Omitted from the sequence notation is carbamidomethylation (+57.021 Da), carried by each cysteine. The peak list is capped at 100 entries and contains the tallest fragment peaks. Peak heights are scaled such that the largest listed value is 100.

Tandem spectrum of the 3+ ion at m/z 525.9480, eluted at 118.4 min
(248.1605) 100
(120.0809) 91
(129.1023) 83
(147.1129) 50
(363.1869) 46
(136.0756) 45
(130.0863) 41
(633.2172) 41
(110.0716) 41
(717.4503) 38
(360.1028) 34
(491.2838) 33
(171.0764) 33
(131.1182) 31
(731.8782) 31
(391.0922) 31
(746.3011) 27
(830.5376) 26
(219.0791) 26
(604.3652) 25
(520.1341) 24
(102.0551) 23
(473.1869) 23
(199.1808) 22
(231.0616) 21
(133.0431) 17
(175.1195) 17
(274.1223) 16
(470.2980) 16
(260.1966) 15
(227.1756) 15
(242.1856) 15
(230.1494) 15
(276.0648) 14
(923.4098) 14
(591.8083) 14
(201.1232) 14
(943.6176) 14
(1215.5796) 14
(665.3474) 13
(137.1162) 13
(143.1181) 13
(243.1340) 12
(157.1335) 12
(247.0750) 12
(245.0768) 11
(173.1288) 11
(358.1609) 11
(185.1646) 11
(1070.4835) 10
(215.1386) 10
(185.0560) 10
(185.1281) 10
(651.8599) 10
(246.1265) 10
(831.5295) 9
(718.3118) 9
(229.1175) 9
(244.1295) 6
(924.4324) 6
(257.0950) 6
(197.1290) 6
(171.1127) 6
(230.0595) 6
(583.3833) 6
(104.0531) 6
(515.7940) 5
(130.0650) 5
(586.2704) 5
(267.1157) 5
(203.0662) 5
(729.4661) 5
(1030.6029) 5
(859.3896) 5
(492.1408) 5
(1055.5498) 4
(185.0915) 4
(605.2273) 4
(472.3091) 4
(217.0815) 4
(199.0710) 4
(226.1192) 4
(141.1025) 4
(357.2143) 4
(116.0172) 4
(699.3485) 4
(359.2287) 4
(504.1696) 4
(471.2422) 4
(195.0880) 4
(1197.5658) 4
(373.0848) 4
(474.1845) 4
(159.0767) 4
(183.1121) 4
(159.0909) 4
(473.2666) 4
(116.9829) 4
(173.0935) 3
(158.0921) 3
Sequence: ICDDELILIKN[Deamidated]TK (99%)
Mods: deamidation on N11 | Formula: C68H118N16O24S | Theoretical neutral mass: 1574.8226 Da | Intensity explained: 52% | Cleavages seen: 11 of 12 | Protein match: T-complex protein 1 subunit alpha (TCP1, P17987) | Residues: 356-368 | Protein's organism: Homo sapiens
Fragment assignments: 102.0551 -> imm. E | 129.1023 -> y1-H2O | 130.0863 -> y1-NH3 | 133.0431 -> imm. C(cam) | 147.1129 -> y1 | 173.0935 -> y3-H2O^2+ | 230.1494 -> y2-H2O | 246.1265 -> a2 | 248.1605 -> y2 | 274.1223 -> b2 | 357.2143 -> internal IKN[Deamidated] | 358.1609 -> internal DEL | 359.2287 -> y6^2+ | 360.1028 -> internal DDE | 363.1869 -> y3 | 391.0922 -> internal CDD | 470.2980 -> internal LIKN[Deamidated] | 471.2422 -> internal DELI | 472.3091 -> y8^2+ | 473.1869 -> internal DDEL | 473.2666 -> y4-H2O | 491.2838 -> y4 | 504.1696 -> b4 | 520.1341 -> internal CDDE | 604.3652 -> y5 | 605.2273 -> a5 | 633.2172 -> b5 | 651.8599 -> y11^2+ | 717.4503 -> y6 | 718.3118 -> a6 | 731.8782 -> y12^2+ | 746.3011 -> b6 | 830.5376 -> y7 | 859.3896 -> b7 | 943.6176 -> y8

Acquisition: The sample material stems from Homo sapiens. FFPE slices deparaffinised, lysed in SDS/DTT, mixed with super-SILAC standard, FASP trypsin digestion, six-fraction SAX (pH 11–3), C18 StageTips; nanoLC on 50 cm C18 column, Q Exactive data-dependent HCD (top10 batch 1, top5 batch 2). The sample: material: formalin-fixed paraffin-embedded tumor tissue; clinical group: diffuse large B-cell lymphoma; mixed: patient tumor and super-SILAC cell line standard; extract: tryptic peptides, strong anion exchange fractionation. The protein sample was treated with trypsin for digestion. Tandem mass spectra were obtained by HCD.